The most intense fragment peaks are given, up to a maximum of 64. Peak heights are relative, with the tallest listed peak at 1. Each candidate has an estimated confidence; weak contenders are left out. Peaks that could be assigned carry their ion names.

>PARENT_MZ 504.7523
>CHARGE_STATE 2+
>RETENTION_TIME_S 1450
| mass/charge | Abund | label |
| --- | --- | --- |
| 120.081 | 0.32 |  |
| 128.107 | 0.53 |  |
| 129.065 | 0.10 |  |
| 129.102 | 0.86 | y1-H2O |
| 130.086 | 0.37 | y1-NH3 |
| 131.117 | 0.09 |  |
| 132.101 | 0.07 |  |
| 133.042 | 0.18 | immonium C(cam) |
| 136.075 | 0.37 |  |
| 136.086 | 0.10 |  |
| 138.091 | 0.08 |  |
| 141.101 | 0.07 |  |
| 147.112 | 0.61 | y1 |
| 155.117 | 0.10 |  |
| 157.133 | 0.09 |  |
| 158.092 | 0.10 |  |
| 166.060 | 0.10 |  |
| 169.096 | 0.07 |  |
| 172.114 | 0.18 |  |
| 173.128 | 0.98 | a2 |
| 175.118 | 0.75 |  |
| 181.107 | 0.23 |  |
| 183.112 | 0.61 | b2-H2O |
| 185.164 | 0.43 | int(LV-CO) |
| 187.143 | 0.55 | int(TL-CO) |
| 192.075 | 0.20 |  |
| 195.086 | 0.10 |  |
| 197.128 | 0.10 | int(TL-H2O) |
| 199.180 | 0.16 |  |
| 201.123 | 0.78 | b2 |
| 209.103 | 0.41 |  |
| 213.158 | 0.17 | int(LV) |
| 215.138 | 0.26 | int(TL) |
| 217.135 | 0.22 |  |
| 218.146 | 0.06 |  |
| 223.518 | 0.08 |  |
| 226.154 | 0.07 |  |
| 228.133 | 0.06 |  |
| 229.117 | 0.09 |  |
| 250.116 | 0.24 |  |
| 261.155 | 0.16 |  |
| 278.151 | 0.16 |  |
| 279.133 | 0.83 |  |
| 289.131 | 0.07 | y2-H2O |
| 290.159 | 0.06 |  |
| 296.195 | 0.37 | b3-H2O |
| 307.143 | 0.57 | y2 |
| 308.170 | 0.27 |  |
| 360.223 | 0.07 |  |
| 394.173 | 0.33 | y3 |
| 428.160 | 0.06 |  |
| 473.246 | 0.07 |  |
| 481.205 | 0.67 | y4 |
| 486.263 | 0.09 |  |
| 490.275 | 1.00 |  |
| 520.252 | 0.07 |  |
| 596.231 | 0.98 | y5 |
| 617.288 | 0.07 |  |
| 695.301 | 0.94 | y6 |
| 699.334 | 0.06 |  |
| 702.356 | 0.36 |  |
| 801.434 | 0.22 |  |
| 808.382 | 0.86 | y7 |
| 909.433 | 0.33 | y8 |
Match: VTLVDSSC[Carbamidomethyl]K
Assignment confidence: 0.99
PTMs: carbamidomethylation on C8; Theoretical neutral mass: 1007.4957 Da; Error: -5.6 ppm; Share of listed intensity explained: 56%; Source protein: Melanoma-associated antigen B4 (Mageb4, A2A9R3); Protein's organism: Mus musculus; Neutral mass: 1007.490 Da

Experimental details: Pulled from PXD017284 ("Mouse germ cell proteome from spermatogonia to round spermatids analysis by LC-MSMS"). The origin of the sample is Mus musculus. Sample details: material: male germ cells; fraction: fraction 1. Digestion: trypsin. For these measurements the instrument was Q Exactive HF and fragmentation was done by HCD.